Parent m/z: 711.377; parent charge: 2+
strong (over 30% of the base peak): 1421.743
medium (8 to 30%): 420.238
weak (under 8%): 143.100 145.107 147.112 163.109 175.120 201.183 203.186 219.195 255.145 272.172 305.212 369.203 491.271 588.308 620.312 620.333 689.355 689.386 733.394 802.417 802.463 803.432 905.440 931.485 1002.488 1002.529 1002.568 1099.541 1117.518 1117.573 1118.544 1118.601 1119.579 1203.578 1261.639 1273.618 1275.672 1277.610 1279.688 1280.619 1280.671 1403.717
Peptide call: (+304.21)-DAEITTTNPR (99%)
Elemental formula: C52[13C]7H100N17[15N]O22; Theoretical neutral mass: 1420.7465 Da; Matched intensity: 67%; Bonds covered: 7 of 9; Protein's organism: Arachis hypogaea
Interpreted peaks:
175.12	y(1)
255.15	y(2)-NH3
272.17	y(2)
305.21	intact tag
420.24	b(1)
491.27	b(2)
588.31	y(5)
620.31	b(3)
689.36	y(6)
733.39	b(4)
931.49	y(8)
1002.53	y(9)
1421.74	p

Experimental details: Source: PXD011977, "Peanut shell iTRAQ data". Taxon: Arachis hypogaea. Experimental condition: run type: fraction series; material: shell; extract: high-pH reversed-phase peptide fraction; itraq channels: mixed treatment conditions. Enzyme used for proteolysis: trypsin. Measurements were performed with TripleTOF 5600 as the instrument.